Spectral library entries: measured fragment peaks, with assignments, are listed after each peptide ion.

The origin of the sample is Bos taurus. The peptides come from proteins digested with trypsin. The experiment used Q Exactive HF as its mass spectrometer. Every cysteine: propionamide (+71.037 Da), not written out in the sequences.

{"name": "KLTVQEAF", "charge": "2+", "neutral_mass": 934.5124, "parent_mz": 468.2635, "ions": {"70.066": 37, "72.081": [21, "imm. V"], "84.045": [9, "imm. E-18"], "84.081": [27, "imm. K-17"], "86.097": [53, "imm. L/I"], "88.039": 5, "101.072": [8, "imm. Q"], "102.055": [18, "imm. E"], "110.071": 22, "114.055": 4, "120.081": [72, "imm. F"], "129.066": 6, "129.102": 37, "136.076": 9, "166.086": [100, "y1"], "175.119": 13, "186.124": 10, "191.118": 5, "197.127": 6, "199.180": 5, "201.124": [7, "int TV"], "214.476": 4, "232.140": 12, "237.123": [16, "y2"], "242.186": [5, "b2"], "258.108": [12, "int QE"], "285.683": [9, "b5(2+)"], "329.145": [7, "int QEA"], "342.828": 5, "368.200": 5, "375.149": 5, "397.686": 5, "410.744": 4, "442.302": [11, "b4"], "458.224": [6, "int TVQE"], "494.233": 8, "570.362": [7, "b5"], "699.402": [17, "b6"], "741.577": 5, "770.438": [7, "b7"]}}
Assignment confidence: 0.98

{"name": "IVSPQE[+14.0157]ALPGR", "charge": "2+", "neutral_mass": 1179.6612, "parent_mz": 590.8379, "ions": {"84.044": [11, "imm. Q-17"], "84.081": 14, "86.097": [100, "imm. L/I"], "101.071": [28, "imm. Q"], "110.071": 15, "120.080": 11, "129.102": 29, "130.086": 13, "136.076": 12, "185.165": [72, "a2"], "200.624": 14, "212.962": 32, "213.159": [51, "b2"], "226.118": [32, "int PQ"], "329.191": [50, "y3"], "421.246": 12, "432.730": [15, "y8-17(2+)"], "441.245": [60, "y8(2+)"], "442.276": [16, "y4"], "475.100": 11, "484.760": [28, "y9(2+)"], "513.313": [24, "y5"], "656.370": [48, "y6"], "784.425": [16, "y7"], "881.475": [35, "y8"], "958.253": 12, "968.509": [59, "y9"], "1052.828": 12}}
Assignment confidence: 0.90